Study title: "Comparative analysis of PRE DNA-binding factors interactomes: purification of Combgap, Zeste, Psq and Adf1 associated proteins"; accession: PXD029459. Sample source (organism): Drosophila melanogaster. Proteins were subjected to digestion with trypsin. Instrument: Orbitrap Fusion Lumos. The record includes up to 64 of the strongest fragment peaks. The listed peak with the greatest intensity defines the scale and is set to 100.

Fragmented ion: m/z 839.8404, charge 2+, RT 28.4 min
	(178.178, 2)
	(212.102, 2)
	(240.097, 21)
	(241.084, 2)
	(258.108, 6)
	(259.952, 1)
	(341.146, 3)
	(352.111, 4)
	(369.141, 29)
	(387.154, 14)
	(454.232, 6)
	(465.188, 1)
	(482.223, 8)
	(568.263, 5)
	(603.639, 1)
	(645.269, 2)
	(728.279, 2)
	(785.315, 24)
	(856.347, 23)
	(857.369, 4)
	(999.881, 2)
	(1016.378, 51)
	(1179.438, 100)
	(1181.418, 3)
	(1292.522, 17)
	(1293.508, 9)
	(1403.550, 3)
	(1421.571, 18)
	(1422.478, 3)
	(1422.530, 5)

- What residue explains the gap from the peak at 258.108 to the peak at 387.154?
  Delta = 129.046; match: glutamate (E) (residue mass 129.043).

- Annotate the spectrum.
  568.263 -> y(4), 728.279 -> y(5) +C[+57.0215], 785.315 -> y(6) +G, 856.347 -> y(7) +A, 1016.378 -> y(8) +C[+57.0215], 1179.438 -> y(9) +Y, 1292.522 -> y(10) +I, 1421.571 -> y(11) +E, 258.108 -> b(2) +EQ, 387.154 -> b(3) +E, 1403.550 -> b(11), 240.097 -> b(2)-H2O, 241.084 -> b(2)-NH3, 369.141 -> b(3)-H2O, 482.223 -> b(4)-H2O

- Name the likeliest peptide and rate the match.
  1. EQEIYC[+57.0215]AGC[+57.0215]YEEK, 99%